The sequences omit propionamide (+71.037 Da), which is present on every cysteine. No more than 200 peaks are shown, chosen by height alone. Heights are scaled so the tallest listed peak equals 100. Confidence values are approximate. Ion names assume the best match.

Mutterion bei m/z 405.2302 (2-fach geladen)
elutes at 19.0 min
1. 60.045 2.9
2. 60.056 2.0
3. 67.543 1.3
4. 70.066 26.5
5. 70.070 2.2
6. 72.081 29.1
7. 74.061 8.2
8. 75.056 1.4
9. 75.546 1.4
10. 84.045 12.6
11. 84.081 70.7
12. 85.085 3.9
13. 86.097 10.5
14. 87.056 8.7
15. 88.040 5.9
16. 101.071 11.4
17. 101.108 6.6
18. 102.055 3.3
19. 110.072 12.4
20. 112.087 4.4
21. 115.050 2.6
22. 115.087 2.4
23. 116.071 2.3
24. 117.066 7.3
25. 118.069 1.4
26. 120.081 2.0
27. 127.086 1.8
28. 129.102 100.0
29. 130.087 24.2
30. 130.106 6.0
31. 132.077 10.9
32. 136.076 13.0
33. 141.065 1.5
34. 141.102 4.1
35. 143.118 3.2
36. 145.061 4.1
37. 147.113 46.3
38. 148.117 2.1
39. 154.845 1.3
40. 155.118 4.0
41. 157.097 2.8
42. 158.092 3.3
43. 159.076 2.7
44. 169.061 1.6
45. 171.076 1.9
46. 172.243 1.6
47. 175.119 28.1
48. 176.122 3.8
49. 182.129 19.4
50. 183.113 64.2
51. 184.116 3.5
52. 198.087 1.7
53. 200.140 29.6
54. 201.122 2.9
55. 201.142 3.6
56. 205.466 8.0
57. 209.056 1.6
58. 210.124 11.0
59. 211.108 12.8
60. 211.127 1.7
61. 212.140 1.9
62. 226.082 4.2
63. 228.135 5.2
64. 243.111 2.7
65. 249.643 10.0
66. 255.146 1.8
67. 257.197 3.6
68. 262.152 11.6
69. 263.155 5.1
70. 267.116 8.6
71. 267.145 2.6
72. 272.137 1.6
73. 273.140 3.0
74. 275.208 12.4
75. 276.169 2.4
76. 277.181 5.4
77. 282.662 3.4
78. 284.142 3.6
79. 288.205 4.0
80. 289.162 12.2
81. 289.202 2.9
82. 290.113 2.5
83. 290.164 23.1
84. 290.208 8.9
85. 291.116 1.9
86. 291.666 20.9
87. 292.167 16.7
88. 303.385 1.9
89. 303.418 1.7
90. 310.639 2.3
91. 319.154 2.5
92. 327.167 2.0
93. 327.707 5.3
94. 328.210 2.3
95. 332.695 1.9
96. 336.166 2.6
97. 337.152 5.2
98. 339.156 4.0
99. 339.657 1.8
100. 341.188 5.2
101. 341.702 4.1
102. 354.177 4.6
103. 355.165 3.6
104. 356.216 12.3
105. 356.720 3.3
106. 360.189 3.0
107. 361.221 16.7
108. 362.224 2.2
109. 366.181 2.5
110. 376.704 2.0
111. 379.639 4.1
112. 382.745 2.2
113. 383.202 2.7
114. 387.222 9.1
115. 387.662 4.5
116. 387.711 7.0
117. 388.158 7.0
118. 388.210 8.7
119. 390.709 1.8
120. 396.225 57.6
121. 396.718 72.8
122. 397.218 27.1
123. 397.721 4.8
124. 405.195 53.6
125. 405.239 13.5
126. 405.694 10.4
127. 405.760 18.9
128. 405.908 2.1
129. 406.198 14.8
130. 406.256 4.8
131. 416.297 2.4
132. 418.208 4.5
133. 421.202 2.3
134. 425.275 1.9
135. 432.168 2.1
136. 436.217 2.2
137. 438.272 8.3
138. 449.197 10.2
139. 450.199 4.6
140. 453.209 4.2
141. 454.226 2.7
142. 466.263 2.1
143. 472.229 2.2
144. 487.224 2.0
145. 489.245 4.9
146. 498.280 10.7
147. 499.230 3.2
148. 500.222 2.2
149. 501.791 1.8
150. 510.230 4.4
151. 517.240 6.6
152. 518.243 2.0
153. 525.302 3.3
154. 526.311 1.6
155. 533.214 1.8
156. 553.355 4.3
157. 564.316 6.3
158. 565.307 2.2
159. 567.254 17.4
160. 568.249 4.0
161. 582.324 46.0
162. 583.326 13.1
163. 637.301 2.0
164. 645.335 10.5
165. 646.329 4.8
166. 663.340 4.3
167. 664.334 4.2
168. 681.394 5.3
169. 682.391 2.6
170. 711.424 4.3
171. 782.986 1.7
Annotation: y1 +K (147.11), y2 +K (275.21), y3 +Y (438.27), y4 +S (525.30), y5 +G (582.32), y5^2 (291.67), y6 +V (681.39), b2 +QV (228.14), b6 (663.34), y1-H2O (129.10), y1-NH3 (130.09), y2-H2O (257.20), y5-H2O (564.32), y5-H2O^2 (282.66), b2-H2O (210.12), b2-NH3 (211.11), b3-H2O (267.15), b4-H2O (354.18), b4-NH3 (355.17), b5-H2O (517.24), b6-H2O (645.34), a1 (101.07), a2 (200.14), prec-H2O^2 (396.23), prec-NH3^2 (396.72), GSYK internal (436.22), immonium S (60.05), immonium V (72.08), immonium Q-NH3 (84.05), immonium K-NH3 (84.08), immonium K (101.11), immonium Y (136.08), immonium K-NH3 13C (85.09), y1-H2O 13C (130.11), y1 13C (148.12), a2 13C (201.14), b2-H2O 13C (211.13), prec-NH3^2 13C (397.22), prec-NH3^2 13C2 (397.72), b5-H2O 13C (518.24), y5 13C (583.33)
Proposed peptide: QVGSYKK (99%)
Chemical formula: C36H60N10O11
Theoretical neutral mass: 808.4443 Da
Precursor error: +1.9 ppm
Bond coverage: 6 of 6
Protein's organism: Homo sapiens
Observed mass: 808.446 Da
Order not shown by the fragments: none

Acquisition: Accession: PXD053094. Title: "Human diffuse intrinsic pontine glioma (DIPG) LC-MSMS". The sample material stems from Homo sapiens. Sample conditions: material: anti-Flag immunoprecipitate from whole-cell lysate; extract: Flag affinity pull-down, SDS-PAGE gel bands. Protein digestion was performed with trypsin. Spectra were recorded on Q Exactive HF using HCD fragmentation.